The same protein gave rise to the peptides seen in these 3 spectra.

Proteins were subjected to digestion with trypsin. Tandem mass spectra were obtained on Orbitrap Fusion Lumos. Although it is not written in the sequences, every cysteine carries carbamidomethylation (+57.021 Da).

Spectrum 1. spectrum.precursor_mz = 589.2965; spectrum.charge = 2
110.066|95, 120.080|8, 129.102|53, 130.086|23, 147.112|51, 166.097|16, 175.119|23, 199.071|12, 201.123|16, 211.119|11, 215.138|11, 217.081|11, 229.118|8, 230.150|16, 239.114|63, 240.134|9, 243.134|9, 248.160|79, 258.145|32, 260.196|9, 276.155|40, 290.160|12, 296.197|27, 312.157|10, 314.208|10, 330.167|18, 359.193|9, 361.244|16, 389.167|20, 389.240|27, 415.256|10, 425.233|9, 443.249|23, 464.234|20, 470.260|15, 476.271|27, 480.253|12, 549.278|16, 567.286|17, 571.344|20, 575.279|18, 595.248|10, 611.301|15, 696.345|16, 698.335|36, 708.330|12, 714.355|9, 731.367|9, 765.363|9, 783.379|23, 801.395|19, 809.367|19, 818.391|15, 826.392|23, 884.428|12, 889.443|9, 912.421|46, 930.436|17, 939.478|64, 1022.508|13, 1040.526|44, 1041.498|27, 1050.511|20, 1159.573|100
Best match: HTLQSFSETK
P(correct): 0.99
Ions assigned: 147.11 (y1), 248.16 (y2), 464.23 (y4), 611.30 (y5), 698.34 (y6), 826.39 (y7), 939.48 (y8), 1040.53 (y9), 239.11 (b2), 480.25 (b4), 567.29 (b5), 714.36 (b6), 801.40 (b7), 930.44 (b8), 129.10 (y1-H2O), 130.09 (y1-NH3), 230.15 (y2-H2O), 359.19 (y3-H2O), 809.37 (y7-NH3), 1022.51 (y9-H2O), 549.28 (b5-H2O), 696.35 (b6-H2O), 783.38 (b7-H2O), 912.42 (b8-H2O), 211.12 (a2), 199.07 (internal-SE-H2O), 215.14 (internal-TL), 217.08 (internal-SE), 120.08 (immonium F)

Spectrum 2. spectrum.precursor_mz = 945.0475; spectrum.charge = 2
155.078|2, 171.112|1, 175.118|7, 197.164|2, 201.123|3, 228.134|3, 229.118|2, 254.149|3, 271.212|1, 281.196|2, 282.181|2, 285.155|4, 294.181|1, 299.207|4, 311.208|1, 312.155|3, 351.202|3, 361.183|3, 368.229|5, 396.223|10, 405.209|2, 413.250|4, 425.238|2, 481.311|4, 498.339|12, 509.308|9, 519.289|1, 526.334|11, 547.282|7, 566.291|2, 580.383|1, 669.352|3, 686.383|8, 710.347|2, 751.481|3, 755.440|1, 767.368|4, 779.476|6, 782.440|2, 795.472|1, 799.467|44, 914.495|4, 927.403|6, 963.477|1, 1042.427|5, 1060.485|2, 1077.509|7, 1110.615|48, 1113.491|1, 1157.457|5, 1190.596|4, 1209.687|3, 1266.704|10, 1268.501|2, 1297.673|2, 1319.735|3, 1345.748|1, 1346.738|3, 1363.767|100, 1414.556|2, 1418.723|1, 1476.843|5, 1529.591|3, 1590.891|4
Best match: KGINLPGVPVDLPAITER
P(correct): 0.99
Ions assigned: 175.12 (y1), 405.21 (y3), 686.38 (y6), 799.47 (y7), 914.50 (y8), 1110.62 (y10), 1209.69 (y11), 1266.70 (y12), 1363.77 (y13), 1476.84 (y14), 1590.89 (y15), 299.21 (b3), 413.25 (b4), 526.33 (b5), 779.48 (b8), 669.35 (y6-NH3), 782.44 (y7-NH3), 1345.75 (y13-H2O), 1346.74 (y13-NH3), 281.20 (b3-H2O), 282.18 (b3-NH3), 396.22 (b4-NH3), 509.31 (b5-NH3), 271.21 (a3), 498.34 (a5), 751.48 (a8), 171.11 (internal-GI), 201.12 (internal-DL-CO), 228.13 (internal-IN), 229.12 (internal-DL), 254.15 (internal-PGV), 285.16 (internal-GIN), 312.16 (internal-PVD), 351.20 (internal-PGVP), 425.24 (internal-PVDL)

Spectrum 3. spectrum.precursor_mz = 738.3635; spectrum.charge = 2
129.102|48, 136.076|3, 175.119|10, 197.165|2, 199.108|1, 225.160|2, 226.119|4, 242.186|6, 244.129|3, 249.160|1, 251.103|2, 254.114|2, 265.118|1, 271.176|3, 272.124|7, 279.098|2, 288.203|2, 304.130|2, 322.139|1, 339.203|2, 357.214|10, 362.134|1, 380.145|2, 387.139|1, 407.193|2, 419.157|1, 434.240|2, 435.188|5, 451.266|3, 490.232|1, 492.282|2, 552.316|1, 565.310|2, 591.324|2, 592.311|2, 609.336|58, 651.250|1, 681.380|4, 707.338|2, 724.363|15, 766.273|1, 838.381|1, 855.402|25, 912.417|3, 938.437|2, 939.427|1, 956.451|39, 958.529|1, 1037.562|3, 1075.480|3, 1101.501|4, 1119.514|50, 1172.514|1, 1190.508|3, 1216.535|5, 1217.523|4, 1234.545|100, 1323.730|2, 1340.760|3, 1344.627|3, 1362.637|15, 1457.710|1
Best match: LKDYTMDGTYIR
P(correct): 0.99
Ions assigned: 175.12 (y1), 288.20 (y2), 451.27 (y3), 552.32 (y4), 609.34 (y5), 724.36 (y6), 855.40 (y7), 956.45 (y8), 1119.51 (y9), 1234.55 (y10), 1362.64 (y11), 242.19 (b2), 357.21 (b3), 271.18 (y2-NH3), 434.24 (y3-NH3), 591.32 (y5-H2O), 592.31 (y5-NH3), 707.34 (y6-NH3), 838.38 (y7-NH3), 938.44 (y8-H2O), 939.43 (y8-NH3), 1101.50 (y9-H2O), 1216.54 (y10-H2O), 1217.52 (y10-NH3), 1344.63 (y11-H2O), 225.16 (b2-NH3), 339.20 (b3-H2O), 244.13 (internal-KD), 251.10 (internal-DY-CO), 265.12 (internal-YT), 279.10 (internal-DY), 304.13 (internal-GTY-H2O), 322.14 (internal-GTY), 362.13 (internal-DYT-H2O), 380.15 (internal-DYT), 407.19 (internal-KDY), 136.08 (immonium Y)

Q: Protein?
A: Pyruvate kinase (g.25095, A0A1B6G1K6, Cuerna arida).

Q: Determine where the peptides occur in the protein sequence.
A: HTLQSFSETK (26-35), LKDYTMDGTYIR (54-65), KGINLPGVPVDLPAITER (257-274).

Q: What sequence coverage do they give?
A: 40 of 463 residues; coverage 9%.